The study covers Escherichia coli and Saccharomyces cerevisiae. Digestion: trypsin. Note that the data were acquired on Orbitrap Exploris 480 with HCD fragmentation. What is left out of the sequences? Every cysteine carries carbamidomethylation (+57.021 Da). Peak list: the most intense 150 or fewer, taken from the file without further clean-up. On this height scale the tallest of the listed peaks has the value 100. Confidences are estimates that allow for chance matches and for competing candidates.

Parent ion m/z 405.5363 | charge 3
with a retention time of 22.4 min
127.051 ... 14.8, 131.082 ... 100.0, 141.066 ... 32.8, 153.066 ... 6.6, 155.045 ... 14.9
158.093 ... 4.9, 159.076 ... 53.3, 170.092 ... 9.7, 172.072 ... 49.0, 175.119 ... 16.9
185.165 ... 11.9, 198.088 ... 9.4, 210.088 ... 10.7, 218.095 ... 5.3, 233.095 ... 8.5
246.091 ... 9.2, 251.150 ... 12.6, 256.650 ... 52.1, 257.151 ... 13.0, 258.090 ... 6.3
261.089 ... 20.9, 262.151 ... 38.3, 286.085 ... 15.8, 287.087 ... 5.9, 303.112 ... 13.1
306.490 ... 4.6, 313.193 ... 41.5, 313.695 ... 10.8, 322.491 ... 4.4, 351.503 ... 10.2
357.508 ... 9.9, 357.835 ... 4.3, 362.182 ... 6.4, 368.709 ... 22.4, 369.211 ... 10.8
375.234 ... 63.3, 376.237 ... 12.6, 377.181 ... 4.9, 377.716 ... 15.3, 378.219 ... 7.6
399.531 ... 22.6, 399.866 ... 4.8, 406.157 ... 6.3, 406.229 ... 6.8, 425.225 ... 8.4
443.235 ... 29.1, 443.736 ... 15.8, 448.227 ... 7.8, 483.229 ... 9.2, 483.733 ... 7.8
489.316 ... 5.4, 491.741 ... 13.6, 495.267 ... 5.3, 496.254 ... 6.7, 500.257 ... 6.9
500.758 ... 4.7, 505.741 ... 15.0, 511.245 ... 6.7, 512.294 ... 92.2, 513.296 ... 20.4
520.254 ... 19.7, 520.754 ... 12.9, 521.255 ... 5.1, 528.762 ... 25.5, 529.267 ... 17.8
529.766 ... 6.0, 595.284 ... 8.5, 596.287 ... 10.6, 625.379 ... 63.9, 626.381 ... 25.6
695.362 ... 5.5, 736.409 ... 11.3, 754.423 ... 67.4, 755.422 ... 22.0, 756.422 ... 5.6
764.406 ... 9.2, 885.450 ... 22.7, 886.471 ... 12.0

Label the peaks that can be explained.
131.08 is a_2+; 141.07 is b_2-H2O+; 158.09 is y_1-NH3+; 159.08 is b_2+; 172.07 is internal-GN; 175.12 is y_1+; 198.09 is b_3-H2O+; 218.10 is internal-NM-CO; 233.10 is internal-ME-CO; 246.09 is internal-NM; 251.15 is internal-LH; 256.65 is y_4++; 257.15 is y_4++ M+1; 261.09 is internal-ME; 262.15 is y_2+; 303.11 is internal-GNM; 313.19 is y_5++; 313.70 is y_5++ M+1; 368.71 is y_6-H2O++; 369.21 is y_6-H2O++ M+1; 375.23 is y_3+; 376.24 is y_3+ M+1; 377.72 is y_6++; 378.22 is y_6++ M+1; 399.53 is precursor-H2O+++; 399.87 is precursor-H2O+++ M+1; 443.24 is y_7++; 443.74 is y_7++ M+1; 491.74 is y_8-NH3++; 495.27 is y_4-NH3+; 500.26 is y_8++; 500.76 is y_8++ M+1; 512.29 is y_4+; 513.30 is y_4+ M+1; 520.25 is y_9-NH3++; 520.75 is y_9-NH3++ M+1; 521.26 is y_9-NH3++ M+2; 528.76 is y_9++; 529.27 is y_9++ M+1; 529.77 is y_9++ M+2; 625.38 is y_5+; 626.38 is y_5+ M+1; 736.41 is y_6-H2O+; 754.42 is y_6+; 755.42 is y_6+ M+1; 756.42 is y_6+ M+2

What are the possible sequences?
{"GTGNMELHLSR": "99%"}

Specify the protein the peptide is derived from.
Transcription termination factor Rho (rho, P0AG32, Escherichia coli), residues 337 to 347.

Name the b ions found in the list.
b2.